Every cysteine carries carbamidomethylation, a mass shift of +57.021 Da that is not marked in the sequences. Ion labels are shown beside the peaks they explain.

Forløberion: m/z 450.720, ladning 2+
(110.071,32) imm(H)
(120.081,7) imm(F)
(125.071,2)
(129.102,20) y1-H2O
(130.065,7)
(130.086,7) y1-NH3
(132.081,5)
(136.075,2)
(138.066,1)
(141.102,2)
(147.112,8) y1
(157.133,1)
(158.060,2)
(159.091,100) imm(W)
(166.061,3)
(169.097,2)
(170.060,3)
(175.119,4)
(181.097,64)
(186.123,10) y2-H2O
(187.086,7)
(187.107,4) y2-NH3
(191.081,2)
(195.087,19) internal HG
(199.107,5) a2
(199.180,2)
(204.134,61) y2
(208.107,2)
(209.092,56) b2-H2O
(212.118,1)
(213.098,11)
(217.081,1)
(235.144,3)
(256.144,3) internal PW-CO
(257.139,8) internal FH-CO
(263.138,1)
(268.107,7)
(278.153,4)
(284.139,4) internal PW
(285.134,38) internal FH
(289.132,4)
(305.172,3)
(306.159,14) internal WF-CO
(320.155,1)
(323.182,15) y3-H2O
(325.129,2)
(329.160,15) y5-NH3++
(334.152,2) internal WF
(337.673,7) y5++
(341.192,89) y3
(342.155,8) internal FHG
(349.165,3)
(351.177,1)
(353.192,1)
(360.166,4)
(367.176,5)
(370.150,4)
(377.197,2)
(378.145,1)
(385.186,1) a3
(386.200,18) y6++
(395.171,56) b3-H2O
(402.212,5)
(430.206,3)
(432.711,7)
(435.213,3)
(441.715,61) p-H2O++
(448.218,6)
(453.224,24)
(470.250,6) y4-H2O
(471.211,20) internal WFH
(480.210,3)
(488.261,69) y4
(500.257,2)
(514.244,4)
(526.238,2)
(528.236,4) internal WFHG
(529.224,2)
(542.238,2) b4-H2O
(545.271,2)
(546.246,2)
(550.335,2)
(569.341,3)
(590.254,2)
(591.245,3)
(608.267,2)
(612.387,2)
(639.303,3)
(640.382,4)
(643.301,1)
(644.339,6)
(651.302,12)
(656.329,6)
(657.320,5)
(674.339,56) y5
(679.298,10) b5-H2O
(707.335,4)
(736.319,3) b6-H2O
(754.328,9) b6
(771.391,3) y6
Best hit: EPWFHGK (99%)
Mods: none
Chemical formula: C44H57N11O10
Calculated mass: 899.4290 Da
Share of listed intensity explained: 74%
Backbone bonds with an ion: 6 of 6
Organism: Homo sapiens
Order not shown by the fragments: none

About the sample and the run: The biological source of the sample is Homo sapiens. The fragments were produced by HCD.